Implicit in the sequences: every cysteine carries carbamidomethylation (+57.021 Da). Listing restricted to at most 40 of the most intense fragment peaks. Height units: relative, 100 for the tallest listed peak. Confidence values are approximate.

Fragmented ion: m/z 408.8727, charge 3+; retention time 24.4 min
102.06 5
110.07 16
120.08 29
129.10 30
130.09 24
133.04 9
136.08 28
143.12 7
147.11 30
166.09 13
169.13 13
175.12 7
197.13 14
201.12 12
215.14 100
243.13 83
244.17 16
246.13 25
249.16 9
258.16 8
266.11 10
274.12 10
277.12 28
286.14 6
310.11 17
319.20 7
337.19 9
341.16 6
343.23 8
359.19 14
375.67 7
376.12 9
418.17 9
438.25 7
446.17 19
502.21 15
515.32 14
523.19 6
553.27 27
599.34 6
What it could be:
1. CIGDLIDGHPK (secure, 99%)
Modifications: only the fixed ones | Chemical formula: C52H85N15O17S | Intensity explained: 33% | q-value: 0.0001 | Neutral mass: 1223.596 Da
Peak labels:
m/z 147.11: y_1
m/z 244.17: y_2
m/z 438.25: y_4
m/z 553.27: y_5
m/z 274.12: b_2
m/z 446.17: b_4
m/z 129.10: y_1-H2O
m/z 130.09: y_1-NH3
m/z 133.04: a_1
m/z 246.13: a_2
m/z 286.14: IGD internal
m/z 310.11: DGH internal
m/z 110.07: immonium H

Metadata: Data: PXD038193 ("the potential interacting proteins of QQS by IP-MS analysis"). Sample origin: Arabidopsis thaliana. The sample: material: anthers; time: flower stage 12-15; genotype: QQS overexpression (35S:QQS-GFP); extract: anti-GFP immunoprecipitation. Enzyme used for proteolysis: trypsin. Instrument and fragmentation method: LTQ, HCD.